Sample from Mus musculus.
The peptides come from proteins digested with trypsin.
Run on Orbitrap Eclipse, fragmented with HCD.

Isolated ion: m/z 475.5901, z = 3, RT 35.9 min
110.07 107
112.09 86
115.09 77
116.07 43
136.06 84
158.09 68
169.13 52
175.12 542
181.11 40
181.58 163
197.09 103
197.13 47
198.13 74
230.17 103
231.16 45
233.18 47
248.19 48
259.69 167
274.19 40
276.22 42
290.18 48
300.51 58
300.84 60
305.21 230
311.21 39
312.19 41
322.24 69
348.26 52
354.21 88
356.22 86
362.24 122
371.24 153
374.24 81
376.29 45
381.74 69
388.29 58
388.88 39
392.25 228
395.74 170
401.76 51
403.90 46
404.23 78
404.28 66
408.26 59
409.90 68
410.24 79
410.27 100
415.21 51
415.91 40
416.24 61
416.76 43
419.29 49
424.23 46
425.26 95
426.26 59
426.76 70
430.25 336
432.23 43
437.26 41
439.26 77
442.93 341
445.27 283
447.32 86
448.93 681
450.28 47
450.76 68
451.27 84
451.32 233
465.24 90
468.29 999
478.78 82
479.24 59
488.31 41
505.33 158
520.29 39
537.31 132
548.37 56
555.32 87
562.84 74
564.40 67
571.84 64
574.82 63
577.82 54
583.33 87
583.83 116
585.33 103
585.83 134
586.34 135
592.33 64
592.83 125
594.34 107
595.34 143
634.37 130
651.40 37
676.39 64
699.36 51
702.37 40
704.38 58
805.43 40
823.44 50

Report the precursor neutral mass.
The m/z less the proton mass (1.00728), all multiplied by 3, is 1423.748 Da.

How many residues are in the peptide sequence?
The peptide is 9 residues long.

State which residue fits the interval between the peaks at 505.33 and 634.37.
A difference of 129.04 is observed; it matches glutamate (E), residue mass 129.04.

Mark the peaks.
imm. R-NH3 = 112.09, y1-NH3 = 158.09, y1 = 175.12, y2 = 274.19, tag ion = 305.21, y3-NH3 = 354.21, y3 = 371.24, b1 = 392.25, b4(2+) = 395.74, b5-H3PO4(2+) = 430.25, precursor-H3PO4(3+) = 442.93, y4-H2O = 450.28, y4-NH3 = 451.27, y4 = 468.29, b6-H3PO4(2+) = 478.78, b5(2+) = 479.24, b2 = 505.33, y5-H3PO4 = 537.31, b3 = 634.37

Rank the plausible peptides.
1. [TMTpro]-SLERS[Phospho]PPVR: 99%

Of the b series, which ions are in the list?
b1, b2, b3, b4 and b5.